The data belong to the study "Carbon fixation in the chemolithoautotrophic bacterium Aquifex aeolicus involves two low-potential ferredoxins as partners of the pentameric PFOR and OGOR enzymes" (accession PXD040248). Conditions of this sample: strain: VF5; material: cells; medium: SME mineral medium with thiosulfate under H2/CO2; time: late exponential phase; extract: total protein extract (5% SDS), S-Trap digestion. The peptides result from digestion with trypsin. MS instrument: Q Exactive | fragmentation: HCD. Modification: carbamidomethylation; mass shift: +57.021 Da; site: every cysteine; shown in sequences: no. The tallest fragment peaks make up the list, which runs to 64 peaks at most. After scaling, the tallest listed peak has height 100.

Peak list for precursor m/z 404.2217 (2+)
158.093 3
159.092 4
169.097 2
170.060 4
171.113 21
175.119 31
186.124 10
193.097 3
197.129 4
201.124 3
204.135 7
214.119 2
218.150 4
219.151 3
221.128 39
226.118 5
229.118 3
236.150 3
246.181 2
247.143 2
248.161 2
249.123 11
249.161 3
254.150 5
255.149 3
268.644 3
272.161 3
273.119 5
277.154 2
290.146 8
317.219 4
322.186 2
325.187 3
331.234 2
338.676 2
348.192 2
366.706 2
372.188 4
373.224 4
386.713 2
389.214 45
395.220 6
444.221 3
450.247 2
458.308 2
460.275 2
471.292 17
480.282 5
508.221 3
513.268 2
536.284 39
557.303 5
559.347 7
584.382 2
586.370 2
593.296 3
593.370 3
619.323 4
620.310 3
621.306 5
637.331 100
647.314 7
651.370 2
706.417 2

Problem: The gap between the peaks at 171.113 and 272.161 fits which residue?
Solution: The match is threonine (T): gap 101.048, residue mass 101.048.

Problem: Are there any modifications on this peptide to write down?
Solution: The answer is no.

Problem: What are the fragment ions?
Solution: 175.119 = y1; 290.146 = y2; 389.214 = y3; 536.284 = y4; 268.644 = y4^2+; 637.331 = y5; 171.113 = b2; 272.161 = b3; 158.093 = y1-NH3; 273.119 = y2-NH3; 372.188 = y3-NH3; 619.323 = y5-H2O; 620.310 = y5-NH3; 366.706 = y6-H2O^2+; 254.150 = b3-H2O; 395.220 = prec-H2O^2+; 219.151 = int(FV-CO); 247.143 = int(FV)

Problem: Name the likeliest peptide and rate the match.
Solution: GITFVDR (99%)
Probable co-eluting peptide: TFVEIAK (2+), giving 218.150 = y2; 249.123 = b2; 331.234 = y3; 348.192 = b3; 460.275 = y4; 559.347 = y5; 706.417 = y6